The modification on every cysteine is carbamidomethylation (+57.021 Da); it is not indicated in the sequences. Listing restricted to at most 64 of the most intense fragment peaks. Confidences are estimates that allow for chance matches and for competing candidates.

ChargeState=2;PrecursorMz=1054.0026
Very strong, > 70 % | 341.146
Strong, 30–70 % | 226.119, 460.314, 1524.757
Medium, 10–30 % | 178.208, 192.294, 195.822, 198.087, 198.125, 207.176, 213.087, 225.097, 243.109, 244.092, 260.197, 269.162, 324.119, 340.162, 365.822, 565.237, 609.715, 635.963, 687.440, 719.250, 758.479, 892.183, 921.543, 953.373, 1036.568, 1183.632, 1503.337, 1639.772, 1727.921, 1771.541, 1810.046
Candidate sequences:
- QNPQDPDEFDYANITVLK: almost certain
Molecular formula: C93H139N23O33; Monoisotopic mass: 2105.9906 Da; Error: +0.0 ppm; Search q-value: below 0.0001; Source protein: VWFA domain-containing protein (Fjoh_2058, A5FI82); Organism: Flavobacterium johnsoniae; Precursor neutral mass: 2105.991 Da; Residues the ladder does not order: Q1-N2, P6-E8, N13-I14, T15-V16, L17-K18
Fragment matches:
* 341.146 = internal-PQD
* 226.119 = internal-PQ
* 1524.757 = y13
* 460.314 = y4
* 1036.568 = y9
* 243.109 = b2
* 340.162 = b3
* 1183.632 = y10
* 260.197 = y2
* 687.440 = y6
* 1639.772 = y14
* 225.097 = b2-H2O
* 565.237 = b5-H2O
* 758.479 = y7
* 921.543 = y8
* 213.087 = internal-DP
* 198.125 = internal-PQ-CO
* 244.092 = internal-QD

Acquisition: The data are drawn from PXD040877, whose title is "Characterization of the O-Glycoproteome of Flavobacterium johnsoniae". Material from Flavobacterium johnsoniae UW101 was analysed. Sample conditions: strain: UW101; extract: SDS-PAGE gel bands, trypsin digest. Protease: trypsin. Measured on Orbitrap Fusion Lumos.